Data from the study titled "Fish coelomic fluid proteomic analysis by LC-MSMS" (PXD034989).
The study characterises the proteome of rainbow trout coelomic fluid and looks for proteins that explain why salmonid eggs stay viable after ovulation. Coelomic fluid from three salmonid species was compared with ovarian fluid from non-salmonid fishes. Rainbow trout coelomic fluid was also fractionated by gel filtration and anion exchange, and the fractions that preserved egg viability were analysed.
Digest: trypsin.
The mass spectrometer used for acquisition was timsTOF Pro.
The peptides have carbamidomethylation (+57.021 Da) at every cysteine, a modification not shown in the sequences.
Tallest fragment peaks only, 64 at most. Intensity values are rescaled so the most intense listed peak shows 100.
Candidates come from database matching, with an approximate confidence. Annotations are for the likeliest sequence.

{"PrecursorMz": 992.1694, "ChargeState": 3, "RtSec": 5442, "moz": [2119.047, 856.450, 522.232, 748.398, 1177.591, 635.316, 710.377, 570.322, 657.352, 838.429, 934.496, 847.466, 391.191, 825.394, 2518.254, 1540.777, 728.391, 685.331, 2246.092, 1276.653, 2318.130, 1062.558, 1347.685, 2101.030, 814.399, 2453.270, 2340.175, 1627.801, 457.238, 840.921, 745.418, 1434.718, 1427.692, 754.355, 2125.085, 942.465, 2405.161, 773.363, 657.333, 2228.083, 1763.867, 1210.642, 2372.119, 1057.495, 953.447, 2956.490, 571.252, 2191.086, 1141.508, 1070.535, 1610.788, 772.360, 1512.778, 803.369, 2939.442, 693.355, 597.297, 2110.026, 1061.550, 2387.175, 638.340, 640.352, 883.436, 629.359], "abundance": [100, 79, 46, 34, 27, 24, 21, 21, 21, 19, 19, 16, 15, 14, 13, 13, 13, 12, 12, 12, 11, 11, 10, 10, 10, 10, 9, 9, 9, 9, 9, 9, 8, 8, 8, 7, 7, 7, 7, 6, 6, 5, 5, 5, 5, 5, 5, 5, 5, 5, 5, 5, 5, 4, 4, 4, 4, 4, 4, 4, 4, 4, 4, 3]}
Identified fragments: 2119.047 -> y20, 856.450 -> b8, 522.232 -> y4, 748.398 -> y6, 1177.591 -> y10, 635.316 -> y5, 710.377 -> b7-18, 570.322 -> b5, 657.352 -> b6, 838.429 -> b8-18, 934.496 -> y8, 847.466 -> y7, 391.191 -> y3, 2518.254 -> y24, 1540.777 -> b15, 728.391 -> b7, 1276.653 -> y11, 2318.130 -> y22, 1062.558 -> y9, 1347.685 -> y12, 2101.030 -> y20-18, 2453.270 -> b24, 2340.175 -> b23, 1627.801 -> b16, 457.238 -> b4, 1434.718 -> y13, 1427.692 -> b14, 2405.161 -> y23, 1210.642 -> b12, 1610.788 -> b16-17, 1512.778 -> a15, 2110.026 -> b21-18, 2387.175 -> y23-18, 629.359 -> a6
Possible identities:
#1 NTLQLSAQPGSLCGLSAVDQSVLIMESR (99%)
Mods: only the fixed ones | Chemical formula: C124H212N36O44S2 | Intensity explained: 77% | Backbone bonds with an ion: 18 of 27 | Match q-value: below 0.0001 | Protein match: Alpha-2-macroglobulin-like isoform X1 (LOC113058412, A0A6P6LBY7) | Protein positions: 587-614